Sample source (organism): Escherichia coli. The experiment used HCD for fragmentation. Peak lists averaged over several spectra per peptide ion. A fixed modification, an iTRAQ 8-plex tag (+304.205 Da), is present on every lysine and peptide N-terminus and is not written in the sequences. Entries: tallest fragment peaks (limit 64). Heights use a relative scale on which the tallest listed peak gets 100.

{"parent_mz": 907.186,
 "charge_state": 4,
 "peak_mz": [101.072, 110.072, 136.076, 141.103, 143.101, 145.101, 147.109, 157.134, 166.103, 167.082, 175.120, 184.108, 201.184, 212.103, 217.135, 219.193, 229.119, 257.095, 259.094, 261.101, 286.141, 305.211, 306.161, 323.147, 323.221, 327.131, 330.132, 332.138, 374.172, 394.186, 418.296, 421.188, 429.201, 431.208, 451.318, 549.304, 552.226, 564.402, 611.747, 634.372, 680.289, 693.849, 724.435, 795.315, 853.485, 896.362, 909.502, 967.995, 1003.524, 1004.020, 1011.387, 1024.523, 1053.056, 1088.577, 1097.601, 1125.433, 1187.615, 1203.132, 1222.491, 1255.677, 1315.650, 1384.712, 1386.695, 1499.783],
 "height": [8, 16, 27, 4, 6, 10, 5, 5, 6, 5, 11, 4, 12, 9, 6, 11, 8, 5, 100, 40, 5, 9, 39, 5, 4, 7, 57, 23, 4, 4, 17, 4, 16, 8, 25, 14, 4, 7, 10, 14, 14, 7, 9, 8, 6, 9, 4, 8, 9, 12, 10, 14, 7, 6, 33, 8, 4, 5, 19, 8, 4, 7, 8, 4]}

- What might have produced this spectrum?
    ITDFQDYQAIIGHQAVALDPNDTDQMDMR [0.99]

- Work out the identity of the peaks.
  101.072 (Q immonium), 110.072 (H immonium), 136.076 (Y immonium), 175.120 (y1), 305.211 (tag ion), 306.161 (y2), 323.147 (GHQ internal), 327.131 (DPN internal), 332.138 (y5-NH3++), 394.186 (GHQA internal), 418.296 (b1), 421.188 (y3), 552.226 (y4), 611.747 (y10++), 634.372 (b3), 680.289 (y5), 795.315 (y6), 896.362 (y7), 909.502 (b5), 967.995 (b14++), 1003.524 (b15++), 1004.020 (b15++ isotope), 1011.387 (y8), 1024.523 (b6), 1053.056 (b16++), 1088.577 (b17++), 1125.433 (y9), 1222.491 (y10), 1315.650 (b8), 1386.695 (b9), 1499.783 (b10)

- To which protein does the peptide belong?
  Lipopolysaccharide export system permease protein LptF (lptF, P0AF98), residues 224 to 252.